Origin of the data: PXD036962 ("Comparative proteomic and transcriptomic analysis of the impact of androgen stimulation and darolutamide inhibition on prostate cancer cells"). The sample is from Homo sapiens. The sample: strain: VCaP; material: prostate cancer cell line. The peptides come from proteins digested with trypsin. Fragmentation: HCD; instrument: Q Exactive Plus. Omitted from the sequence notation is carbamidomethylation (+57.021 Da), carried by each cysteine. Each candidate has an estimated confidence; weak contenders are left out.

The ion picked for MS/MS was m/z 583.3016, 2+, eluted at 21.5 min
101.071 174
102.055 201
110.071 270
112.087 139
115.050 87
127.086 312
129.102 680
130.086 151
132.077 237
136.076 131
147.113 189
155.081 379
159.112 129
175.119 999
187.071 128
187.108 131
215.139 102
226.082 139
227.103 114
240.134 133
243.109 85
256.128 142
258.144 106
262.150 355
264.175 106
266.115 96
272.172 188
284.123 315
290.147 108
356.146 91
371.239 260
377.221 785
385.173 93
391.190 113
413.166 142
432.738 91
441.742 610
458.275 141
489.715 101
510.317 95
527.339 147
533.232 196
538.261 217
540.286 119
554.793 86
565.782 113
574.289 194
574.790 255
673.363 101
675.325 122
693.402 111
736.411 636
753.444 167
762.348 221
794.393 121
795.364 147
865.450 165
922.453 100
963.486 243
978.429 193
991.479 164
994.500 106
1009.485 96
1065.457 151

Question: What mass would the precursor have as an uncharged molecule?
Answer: (m/z − 1.00728) × 2 = 1164.589 Da.

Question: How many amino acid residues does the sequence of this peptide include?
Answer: Its length is 10 residues.

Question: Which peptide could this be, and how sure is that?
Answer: GPEEPERPVR
How sure: 99%
Other contenders: none

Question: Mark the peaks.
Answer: {"immonium E": 102.055, "immonium R-NH3": 112.087, "a2": 127.086, "b2": 155.081, "y1": 175.119, "PE internal": 227.103, "a3": 256.128, "b3-H2O": 266.115, "b3": 284.123, "PEE internal": 356.146, "y3": 371.239, "y6++": 377.221, "a4": 385.173, "b4": 413.166, "y7-H2O++": 432.738, "y7++": 441.742, "y4-NH3": 510.317, "y4": 527.339, "y9++": 554.793, "parent-H2O++": 574.289, "parent-NH3++": 574.790, "y6-NH3": 736.411, "b7": 795.364, "y7-NH3": 865.450, "a9": 963.486, "b9": 991.479, "y8-NH3": 994.500}

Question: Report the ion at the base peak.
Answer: Ion: y1. m/z: 175.119. Corresponds to the last residue (R), charge 1+.

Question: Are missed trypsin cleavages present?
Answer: None were missed.

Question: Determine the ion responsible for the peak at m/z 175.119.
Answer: The annotation at m/z 175.119 is y1, which stands for the last residue (R), charge 1+.